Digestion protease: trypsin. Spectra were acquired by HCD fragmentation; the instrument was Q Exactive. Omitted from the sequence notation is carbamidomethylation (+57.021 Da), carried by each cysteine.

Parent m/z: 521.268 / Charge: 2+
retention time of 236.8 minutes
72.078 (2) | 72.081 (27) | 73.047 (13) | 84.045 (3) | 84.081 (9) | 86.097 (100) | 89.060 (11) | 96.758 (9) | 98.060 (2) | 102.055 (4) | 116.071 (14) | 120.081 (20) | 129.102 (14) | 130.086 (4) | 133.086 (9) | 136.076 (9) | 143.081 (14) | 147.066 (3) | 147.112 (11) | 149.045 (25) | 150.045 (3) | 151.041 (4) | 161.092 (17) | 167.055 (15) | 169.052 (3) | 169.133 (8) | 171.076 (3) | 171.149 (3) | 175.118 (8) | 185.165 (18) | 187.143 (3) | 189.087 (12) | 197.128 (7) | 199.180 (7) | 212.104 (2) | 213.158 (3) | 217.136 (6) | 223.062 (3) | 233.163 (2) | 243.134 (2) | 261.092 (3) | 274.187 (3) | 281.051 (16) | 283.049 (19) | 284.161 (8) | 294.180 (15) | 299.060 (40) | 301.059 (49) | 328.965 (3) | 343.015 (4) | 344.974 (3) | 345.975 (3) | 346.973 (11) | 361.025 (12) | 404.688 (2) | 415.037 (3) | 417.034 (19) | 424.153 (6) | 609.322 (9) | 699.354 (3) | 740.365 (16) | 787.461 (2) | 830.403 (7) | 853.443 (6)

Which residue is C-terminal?
Lysine (K).

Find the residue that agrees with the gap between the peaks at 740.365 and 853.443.
Observed 113.078, residue mass 113.084, matched to leucine or isoleucine (L/I).

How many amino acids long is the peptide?
9 residues.

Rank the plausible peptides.
STLMDSLFK
Confidence in the match: secure

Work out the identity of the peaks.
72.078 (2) [unknown] | 72.081 (27) [unknown] | 73.047 (13) [unknown] | 84.045 (3) [unknown] | 84.081 (9) [imm(K-NH3)] | 86.097 (100) [imm(L/I)] | 89.060 (11) [unknown] | 96.758 (9) [unknown] | 98.060 (2) [unknown] | 102.055 (4) [unknown] | 116.071 (14) [unknown] | 120.081 (20) [imm(F)] | 129.102 (14) [y1-H2O] | 130.086 (4) [y1-NH3] | 133.086 (9) [unknown] | 136.076 (9) [unknown] | 143.081 (14) [unknown] | 147.066 (3) [unknown] | 147.112 (11) [y1] | 149.045 (25) [unknown] | 150.045 (3) [unknown] | 151.041 (4) [unknown] | 161.092 (17) [a2] | 167.055 (15) [unknown] | 169.052 (3) [unknown] | 169.133 (8) [unknown] | 171.076 (3) [b2-H2O] | 171.149 (3) [unknown] | 175.118 (8) [unknown] | 185.165 (18) [unknown] | 187.143 (3) [unknown] | 189.087 (12) [b2] | 197.128 (7) [unknown] | 199.180 (7) [unknown] | 212.104 (2) [unknown] | 213.158 (3) [unknown] | 217.136 (6) [unknown] | 223.062 (3) [unknown] | 233.163 (2) [unknown] | 243.134 (2) [unknown] | 261.092 (3) [unknown] | 274.187 (3) [unknown] | 281.051 (16) [unknown] | 283.049 (19) [unknown] | 284.161 (8) [b3-H2O] | 294.180 (15) [y2] | 299.060 (40) [unknown] | 301.059 (49) [unknown] | 328.965 (3) [unknown] | 343.015 (4) [unknown] | 344.974 (3) [unknown] | 345.975 (3) [unknown] | 346.973 (11) [unknown] | 361.025 (12) [unknown] | 404.688 (2) [unknown] | 415.037 (3) [unknown] | 417.034 (19) [unknown] | 424.153 (6) [unknown] | 609.322 (9) [y5] | 699.354 (3) [unknown] | 740.365 (16) [y6] | 787.461 (2) [unknown] | 830.403 (7) [unknown] | 853.443 (6) [y7]